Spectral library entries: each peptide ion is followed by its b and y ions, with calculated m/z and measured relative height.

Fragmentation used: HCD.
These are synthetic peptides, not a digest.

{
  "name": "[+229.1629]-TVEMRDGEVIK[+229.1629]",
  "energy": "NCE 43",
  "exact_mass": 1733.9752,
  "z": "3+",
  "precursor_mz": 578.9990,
  "moz": [331.218,376.276,423.739,430.286,445.263,481.252,489.360,509.763,559.329,574.284,588.428,588.834,623.819,653.355,680.361,690.369,702.890,717.471,774.492,846.471,889.519,1018.519,1147.562,1246.630],
  "height": [320,999,70,350,90,130,619,30,739,280,270,380,80,30,60,180,70,60,160,20,130,20,50,40],
  "annotation": ["b1","y1","b5²⁺","b2","y6²⁺","b6²⁺","y2","b7²⁺","b3","b8²⁺","y3","y8²⁺","b9²⁺","y9²⁺","b10²⁺","b4","y10²⁺","y4","y5","b5","y6","b7","b8","b9"]
}

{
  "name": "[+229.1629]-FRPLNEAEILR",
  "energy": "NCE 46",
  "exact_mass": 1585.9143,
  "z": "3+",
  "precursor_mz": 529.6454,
  "moz": [175.119,267.173,288.203,315.700,372.242,377.239,401.287,429.263,493.785,529.303,530.330,533.340,593.825,601.367,650.367,730.409,743.477,844.452,857.519,957.536,986.562,1054.589,1057.599,1186.642],
  "height": [999,60,140,10,20,250,240,120,490,260,150,40,290,220,10,90,10,110,20,50,50,130,30,50],
  "annotation": ["y1","b2²⁺","y2","b3²⁺","b4²⁺","b1","y3","b5²⁺","b6²⁺","b7²⁺","y4","b2","b8²⁺","y5","b9²⁺","y6","b4","y7","b5","y8","b6","y9","b7","b8"]
}

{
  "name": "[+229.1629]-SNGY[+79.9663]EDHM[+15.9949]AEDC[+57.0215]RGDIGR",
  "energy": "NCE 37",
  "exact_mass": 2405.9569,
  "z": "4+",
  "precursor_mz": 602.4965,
  "moz": [175.119,232.140,345.224,417.206,431.245,474.719,478.207,488.267,517.273,539.241,556.716,574.759,630.234,648.277,731.296,787.787,860.339,975.366],
  "height": [100,30,210,999,30,50,30,100,70,40,160,180,40,70,30,50,60,150],
  "annotation": ["y1","y2","y3","y7²⁺","b2","y8²⁺","y12³⁺","b3","y5","y9²⁺","b7²⁺","y10²⁺","b8²⁺","y11²⁺","b4","b11²⁺","b5","b6"]
}

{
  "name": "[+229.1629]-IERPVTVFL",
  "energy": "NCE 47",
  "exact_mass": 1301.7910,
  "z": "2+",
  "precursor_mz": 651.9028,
  "moz": [132.102,279.170,343.254,363.229,412.763,463.287,472.297,512.821,628.398,675.408,725.451,824.519,831.509,925.567,960.551],
  "height": [186,558,999,93,163,279,976,70,139,23,70,23,70,93,70],
  "annotation": ["y1","y2","b1","b4²⁺","b5²⁺","b6²⁺","b2","b7²⁺","b3","y6","b4","b5","y7","b6","y8"]
}

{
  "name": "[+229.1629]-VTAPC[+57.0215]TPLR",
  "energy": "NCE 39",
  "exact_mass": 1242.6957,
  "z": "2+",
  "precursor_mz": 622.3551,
  "moz": [175.119,288.203,329.239,372.197,385.256,430.286,486.303,501.323,598.376,646.334,743.387,758.407,814.424,859.455,915.472,1069.591],
  "height": [859,20,709,40,210,470,80,999,40,30,420,250,260,370,739,100],
  "annotation": ["y1","y2","b1","y6²⁺","y3","b2","y4","b3","b4","y5","y6","b5","y7","b6","y8","b8"]
}

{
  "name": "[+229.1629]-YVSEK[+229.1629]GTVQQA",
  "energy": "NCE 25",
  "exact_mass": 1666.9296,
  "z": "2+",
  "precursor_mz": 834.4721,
  "moz": [218.114,346.172,393.234,492.302,533.321,561.832,579.334,612.355,661.890,708.377,725.919,789.948,960.568,1065.635,1089.610,1176.642,1223.704,1275.711,1322.772,1450.831],
  "height": [40,100,150,140,110,30,30,120,280,100,699,999,110,50,30,90,40,70,120,20],
  "annotation": ["y2","y3","b1","b2","b5²⁺","b6²⁺","b3","b7²⁺","b8²⁺","b4","b9²⁺","b10²⁺","y7","b5","y8","y9","b7","y10","b8","b9"]
}

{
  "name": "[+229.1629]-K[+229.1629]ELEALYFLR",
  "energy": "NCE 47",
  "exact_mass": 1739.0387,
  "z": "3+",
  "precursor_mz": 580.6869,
  "moz": [175.119,288.203,294.218,358.739,415.281,435.271,479.802,515.321,571.863,587.428,598.335,653.395,711.419,716.471,782.456,783.471,829.555,911.499,958.597,1024.583,1029.635,1142.719,1153.625],
  "height": [669,90,90,310,170,100,999,859,270,30,90,30,50,40,150,80,10,50,80,60,70,20,40],
  "annotation": ["y1","y2","b1²⁺","b2²⁺","b3²⁺","y3","b4²⁺","b5²⁺","b6²⁺","b1","y4","b7²⁺","y5","b2","y6","b9²⁺","b3","y7","b4","y8","b5","b6","y9"]
}

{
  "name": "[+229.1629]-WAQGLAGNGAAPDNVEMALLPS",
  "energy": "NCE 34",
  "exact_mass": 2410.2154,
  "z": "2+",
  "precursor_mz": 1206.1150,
  "moz": [203.103,316.187,416.250,487.287,615.345,785.451,856.488,913.509,1027.552,1084.574,1155.611,1226.648,1438.728,1552.771,1651.839],
  "height": [180,50,30,40,50,120,140,40,100,30,290,999,40,30,30],
  "annotation": ["y2","y3","b1","b2","b3","b5","b6","b7","b8","b9","b10","b11","b13","b14","b15"]
}

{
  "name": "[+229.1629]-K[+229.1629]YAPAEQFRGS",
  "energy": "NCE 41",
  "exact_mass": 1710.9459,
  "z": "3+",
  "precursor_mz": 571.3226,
  "moz": [106.050,163.071,294.218,319.172,375.749,411.268,446.220,459.794,466.241,495.313,559.834,587.428,594.299,623.863,697.398,723.342,750.491,794.379,821.529,891.432,962.469,1118.661,1125.532],
  "height": [60,50,619,70,789,999,40,140,120,529,589,210,250,260,60,130,90,190,120,669,150,40,210],
  "annotation": ["y1","y2","b1²⁺","y3","b2²⁺","b3²⁺","y8²⁺","b4²⁺","y4","b5²⁺","b6²⁺","b1","y5","b7²⁺","b8²⁺","y6","b2","y7","b3","y8","y9","b6","y10"]
}

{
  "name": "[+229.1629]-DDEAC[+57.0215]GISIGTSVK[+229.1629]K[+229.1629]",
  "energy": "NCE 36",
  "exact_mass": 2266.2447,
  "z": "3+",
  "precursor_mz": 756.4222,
  "moz": [345.197,367.270,376.276,416.805,460.224,460.321,510.845,539.355,589.267,595.897,639.413,660.304,695.955,724.466,733.534,804.481,820.334,832.602,840.000,877.356,904.521,919.634,946.495,962.035,990.440,1020.682,1077.472,1077.703,1247.578,1277.819,1348.625,1447.925],
  "height": [400,110,799,100,909,280,240,599,579,260,559,509,90,230,410,270,400,130,240,999,280,350,190,140,579,150,460,869,120,470,70,70],
  "annotation": ["b1","y2²⁺","y1","y3²⁺","b2","y4²⁺","y5²⁺","y6²⁺","b3","y7²⁺","y8²⁺","b4","y9²⁺","y10²⁺","y2","y11²⁺","b5","y3","y12²⁺","b6","y13²⁺","y4","b14²⁺","y14²⁺","b7","y5","b8","y6","b10","y8","b11","y10"]
}

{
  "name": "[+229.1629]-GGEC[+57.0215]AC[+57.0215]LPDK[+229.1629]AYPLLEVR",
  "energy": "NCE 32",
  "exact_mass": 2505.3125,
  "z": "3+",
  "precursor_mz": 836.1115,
  "moz": [175.119,274.187,287.192,344.213,403.230,473.256,516.314,629.398,633.286,659.408,704.323,726.451,765.448,773.892,809.410,821.990,864.354,889.514,890.942,902.005,937.524,960.551,977.438,996.010,1017.539,1052.552,1110.571,1117.073,1166.608,1189.518,1317.809,1529.889],
  "height": [250,679,50,30,30,100,30,30,50,999,80,180,340,160,270,50,230,60,500,30,50,60,170,100,80,90,40,340,100,240,20,50],
  "annotation": ["y1","y2","b1","b2","y3","b3","y4","y5","b4","y9²⁺","b5","y6","y11²⁺","b10²⁺","b11²⁺","y12²⁺","b6","y7","b12²⁺","y13²⁺","y14²⁺","y8","b7","b14²⁺","y15²⁺","b15²⁺","y17²⁺","b16²⁺","b17²⁺","b9","y9","y11"]
}